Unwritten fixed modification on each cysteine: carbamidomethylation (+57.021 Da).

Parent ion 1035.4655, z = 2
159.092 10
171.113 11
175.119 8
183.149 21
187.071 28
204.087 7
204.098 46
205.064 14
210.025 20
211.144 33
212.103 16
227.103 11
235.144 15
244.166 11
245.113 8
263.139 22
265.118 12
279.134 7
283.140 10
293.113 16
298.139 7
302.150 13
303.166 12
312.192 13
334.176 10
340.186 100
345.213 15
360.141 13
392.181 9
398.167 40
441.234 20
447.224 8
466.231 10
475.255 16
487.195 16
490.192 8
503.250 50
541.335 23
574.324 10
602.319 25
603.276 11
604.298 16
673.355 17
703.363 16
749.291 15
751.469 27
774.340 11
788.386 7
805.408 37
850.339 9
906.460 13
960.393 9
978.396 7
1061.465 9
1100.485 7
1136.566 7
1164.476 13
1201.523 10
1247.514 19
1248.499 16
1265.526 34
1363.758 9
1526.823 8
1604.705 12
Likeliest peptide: GM(ox)PNADFTQWTPLEYVAN (high, 95%); else GMP(ox)NADFTQWTPLEYVAN (very low, 5%)
Formula: C93H132N22O30S
Monoisotopic mass: 2068.9200 Da
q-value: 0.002
Precursor neutral mass: 2068.916 Da
Annotated peaks, taking the likeliest candidate: W immonium 159.092 | y(2)-17 187.071 | y(2) 204.098 | b(2) 205.064 | internal PNA 283.140 | y(3) 303.166 | internal TPL 312.192 | internal YVA 334.176 | internal PLE 340.186 | internal EYV 392.181 | internal PNAD 398.167 | internal TPLE 441.234 | y(4) 466.231 | b(5) 487.195 | internal PLEY 503.250 | internal PLEYV 602.319 | internal PLEYVA 673.355 | b(7) 749.291 | y(7)-17 788.386 | y(7) 805.408 | b(8) 850.339 | y(8) 906.460 | b(9)-18 960.393 | b(9) 978.396 | b(10)-64 1100.485 | b(10) 1164.476 | b(11)-64 1201.523 | b(11)-18 1247.514 | b(11)-17 1248.499 | b(11) 1265.526 | b(14) 1604.705

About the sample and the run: Species sampled: Porites lobata. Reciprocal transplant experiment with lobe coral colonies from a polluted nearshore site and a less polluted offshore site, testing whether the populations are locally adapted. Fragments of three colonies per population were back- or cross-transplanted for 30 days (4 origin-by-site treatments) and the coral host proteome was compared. Coral host S9 fraction in 6 M urea, centrifuged to remove zooxanthellae; reduced, alkylated, trypsin-digested; nanoLC C18 (5-35% acetonitrile, 90 min) on Q Exactive, top-20 DDA, triplicate injections, QC every 5th injection. Sample conditions: material: coral fragment; extract: host S9 post-mitochondrial protein fraction, tryptic digest. Digestion of the proteins employed trypsin. Spectra were acquired by HCD fragmentation; the instrument was Q Exactive.